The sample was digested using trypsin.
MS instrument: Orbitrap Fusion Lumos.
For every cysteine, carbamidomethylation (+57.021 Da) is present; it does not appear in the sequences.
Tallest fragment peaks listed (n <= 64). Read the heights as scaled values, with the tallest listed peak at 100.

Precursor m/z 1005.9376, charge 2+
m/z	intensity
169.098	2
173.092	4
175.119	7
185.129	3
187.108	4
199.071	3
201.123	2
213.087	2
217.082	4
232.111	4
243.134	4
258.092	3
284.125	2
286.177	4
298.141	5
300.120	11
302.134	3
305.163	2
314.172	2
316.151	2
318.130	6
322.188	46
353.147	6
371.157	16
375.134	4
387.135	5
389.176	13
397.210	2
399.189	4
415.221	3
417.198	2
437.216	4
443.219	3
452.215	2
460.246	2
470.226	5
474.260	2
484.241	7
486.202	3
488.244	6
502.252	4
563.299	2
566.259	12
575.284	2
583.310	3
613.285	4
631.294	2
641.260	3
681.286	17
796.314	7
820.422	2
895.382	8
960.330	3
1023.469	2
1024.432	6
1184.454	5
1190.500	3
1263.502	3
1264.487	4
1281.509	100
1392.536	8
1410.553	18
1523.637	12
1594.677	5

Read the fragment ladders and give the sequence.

In neutral form, the 2+ precursor at m/z 1005.9376 has a mass of 2009.861 Da.

The y series is read from the C-terminus and starts from water plus a proton (19.018):
y1 175.119: +156.101 = R
y2 322.188: +147.069 = F
y3 437.216: +115.028 = D
y4 566.259: +129.043 = E
y5 681.286: +115.027 = D
y6 796.314: +115.028 = D
y7 895.382: +99.068 = V
y8 1024.432: +129.050 = E
y9 1184.454: +160.022 = C(+57.02)
y10 1281.509: +97.055 = P
y11 1410.553: +129.044 = E
y12 1523.637: +113.084 = L/I
y13 1594.677: +71.040 = A
Final y -> MH+: 416.19 = a gap (residues unknown)

With a proton (1.007) as the starting point, the b ladder from the N-terminus reads:
b2 187.108: +186.101 = possibly S + V (order not shown)
b3 316.151: +129.043 = E
b4 417.198: +101.047 = T

Reading, N- to C-terminus: {186.101}ETALEPCEVDDEDFR (unresolved stretches are given as masses). Leu and Ile weigh the same, so both are written L.

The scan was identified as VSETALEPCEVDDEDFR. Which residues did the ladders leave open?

VS weighs 186.100, for the gap of 186.101.
Total: 2009.852 Da calculated, 2009.861 Da from the precursor.

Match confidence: 99%
Fragment assignments:
- 175.119: y(1)
- 322.188: y(2)
- 437.216: y(3)
- 566.259: y(4)
- 681.286: y(5)
- 796.314: y(6)
- 895.382: y(7)
- 1024.432: y(8)
- 1184.454: y(9)
- 1281.509: y(10)
- 641.260: y(10)++
- 1410.553: y(11)
- 1523.637: y(12)
- 1594.677: y(13)
- 187.108: b(2)
- 316.151: b(3)
- 417.198: b(4)
- 305.163: y(2)-NH3
- 1263.502: y(10)-H2O
- 1264.487: y(10)-NH3
- 1392.536: y(11)-H2O
- 169.098: b(2)-H2O
- 298.141: b(3)-H2O
- 399.189: b(4)-H2O
- 470.226: b(5)-H2O
- 583.310: b(6)-H2O
- 173.092: internal TA
- 185.129: internal AL
- 199.071: internal SE-H2O
- 217.082: internal SE
- 243.134: internal LE
- 258.092: internal PC
- 284.125: internal ETA-H2O
- 286.177: internal TAL
- 300.120: internal SET-H2O
- 302.134: internal ETA
- 314.172: internal ALE
- 318.130: internal SET
- 387.135: internal EPC
- 415.221: internal ETAL
- 486.202: internal PCEV